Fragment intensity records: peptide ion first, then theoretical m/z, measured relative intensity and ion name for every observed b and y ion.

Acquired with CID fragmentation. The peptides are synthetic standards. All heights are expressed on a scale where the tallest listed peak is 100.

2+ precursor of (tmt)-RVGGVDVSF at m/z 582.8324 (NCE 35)
253.118 4 y2
349.729 2 b5(2+)
386.271 1 b1
407.243 100 b6(2+)
456.777 11 b7(2+)
485.340 3 b2
500.293 19 b8(2+)
698.451 1 b5
813.478 5 b6
912.546 4 b7
999.578 1 b8

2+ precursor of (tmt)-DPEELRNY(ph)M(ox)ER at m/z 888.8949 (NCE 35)
345.197 24 b1
571.292 3 b3
668.274 23 y9(2+)
700.335 4 b4
716.800 28 y10(2+)
801.839 2 b10(2+)
808.270 100 y5
813.419 2 b5
1077.455 3 y7
1206.497 1 y8
1335.540 8 y9
1432.593 16 y10
1602.671 1 b10

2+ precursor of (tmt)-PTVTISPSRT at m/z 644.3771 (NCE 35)
363.199 1 y3
428.271 10 b2
460.251 11 y4
481.269 1 y9(2+)
527.339 16 b3
547.283 13 y5
584.848 100 b9(2+)
628.387 16 b4
660.367 8 y6
741.471 18 b5
761.415 26 y7
828.503 38 b6
860.484 11 y8
961.531 6 y9
1012.588 5 b8

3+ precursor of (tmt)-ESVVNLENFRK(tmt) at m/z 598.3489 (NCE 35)
340.226 7 y3(2+)
359.213 15 b1
376.276 34 y1
397.248 76 y4(2+)
446.245 10 b2
461.769 2 y5(2+)
518.311 10 y6(2+)
545.313 34 b3
575.333 7 y7(2+)
624.867 17 y8(2+)
644.382 24 b4
674.401 15 y9(2+)
679.445 2 y3
709.385 27 b10(2+)
717.917 100 y10(2+)
758.425 41 b5
793.488 5 y4
871.509 12 b6
922.531 2 y5
1000.551 22 b7
1114.594 2 b8
1149.658 2 y7